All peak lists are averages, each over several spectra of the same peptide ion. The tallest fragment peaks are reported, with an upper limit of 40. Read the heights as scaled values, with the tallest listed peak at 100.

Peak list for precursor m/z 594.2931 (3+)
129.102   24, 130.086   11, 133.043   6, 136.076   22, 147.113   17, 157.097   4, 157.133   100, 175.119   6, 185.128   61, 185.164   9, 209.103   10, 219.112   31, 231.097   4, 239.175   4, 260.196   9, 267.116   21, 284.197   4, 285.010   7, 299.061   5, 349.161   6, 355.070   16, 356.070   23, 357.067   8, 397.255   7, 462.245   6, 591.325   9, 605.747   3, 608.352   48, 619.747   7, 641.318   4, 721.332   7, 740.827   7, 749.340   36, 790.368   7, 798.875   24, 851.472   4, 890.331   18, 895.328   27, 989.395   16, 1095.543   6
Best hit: ALVGC[+57.0215]GQDEKDPNHIK
Assignment confidence: 99%
Alternatives: none found
Modifications: carbamidomethylation on C5; Elemental formula: C74H121N23O26S; Order not shown by the fragments: A1-L2, G4-Q7, D8-E9, K10-D11, P12-N13
Assignments: 129.10 -> y1-H2O; 130.09 -> y1-NH3; 133.04 -> C(cam) immonium; 147.11 -> y1; 157.10 -> int(VG); 157.13 -> a2; 185.13 -> b2; 260.20 -> y2; 284.20 -> b3; 349.16 -> int(PNH); 397.26 -> y3; 462.25 -> int(PNHI); 591.33 -> y5-NH3; 608.35 -> y5; 740.83 -> y13-NH3 2+; 749.34 -> y13 2+; 790.37 -> y14-NH3 2+; 798.88 -> y14 2+; 851.47 -> y7; 1095.54 -> y9

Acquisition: Taxonomy: Escherichia coli. Fragmentation: HCD.